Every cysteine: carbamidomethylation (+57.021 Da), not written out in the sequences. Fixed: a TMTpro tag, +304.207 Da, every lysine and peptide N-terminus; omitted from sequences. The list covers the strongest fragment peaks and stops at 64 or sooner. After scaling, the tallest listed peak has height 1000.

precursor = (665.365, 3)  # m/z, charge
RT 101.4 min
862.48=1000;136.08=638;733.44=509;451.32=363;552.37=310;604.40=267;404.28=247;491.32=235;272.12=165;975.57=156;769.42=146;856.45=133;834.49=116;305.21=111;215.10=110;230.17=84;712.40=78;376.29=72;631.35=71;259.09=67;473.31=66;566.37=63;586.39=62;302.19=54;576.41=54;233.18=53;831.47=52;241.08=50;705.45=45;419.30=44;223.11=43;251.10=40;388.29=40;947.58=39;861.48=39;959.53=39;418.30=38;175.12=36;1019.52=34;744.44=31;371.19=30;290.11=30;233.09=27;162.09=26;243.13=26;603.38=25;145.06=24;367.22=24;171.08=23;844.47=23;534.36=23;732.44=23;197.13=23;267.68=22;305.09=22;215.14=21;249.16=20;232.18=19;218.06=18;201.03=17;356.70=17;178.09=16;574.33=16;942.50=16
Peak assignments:
| m/z | ion |
|---|---|
| 451.32 | y1+ +K |
| 552.37 | y2+ +T |
| 712.40 | y3+ +C |
| 356.70 | y3++ |
| 769.42 | y4+ +G |
| 856.45 | y5+ +S |
| 1019.52 | y6+ +Y |
| 404.28 | b1+ +V |
| 491.32 | b2+ +S |
| 604.40 | b3+ +L |
| 733.44 | b4+ +E |
| 862.48 | b5+ +E |
| 975.57 | b6+ +I |
| 534.36 | y2-H2O+ |
| 267.68 | y2-H2O++ |
| 473.31 | b2-H2O+ |
| 586.39 | b3-H2O+ |
| 844.47 | b5-H2O+ |
| 376.29 | a1+ |
| 576.41 | a3+ |
| 705.45 | a4+ |
| 834.49 | a5+ |
| 947.58 | a6+ |
| 145.06 | int SG |
| 215.14 | int LE-CO |
| 218.06 | int GC |
| 223.11 | int YS-CO |
| 233.09 | int YS-H2O |
| 241.08 | int EE-H2O |
| 243.13 | int LE |
| 251.10 | int YS |
| 259.09 | int EE |
| 305.09 | int SGC |
| 136.08 | imm(Y) |
| 305.21 | intact tag |
Peptide matches:
- VSLEEIYSGCTK 99%
Molecular formula: C75[13C]14H146N16[15N]4O28S
Bond coverage: 11 of 11
Observed mass: 1993.073 Da

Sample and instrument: Species of origin: Rattus norvegicus. Experimental condition: material: whole brain. Digestion: trypsin. These are HCD spectra acquired on Orbitrap Fusion.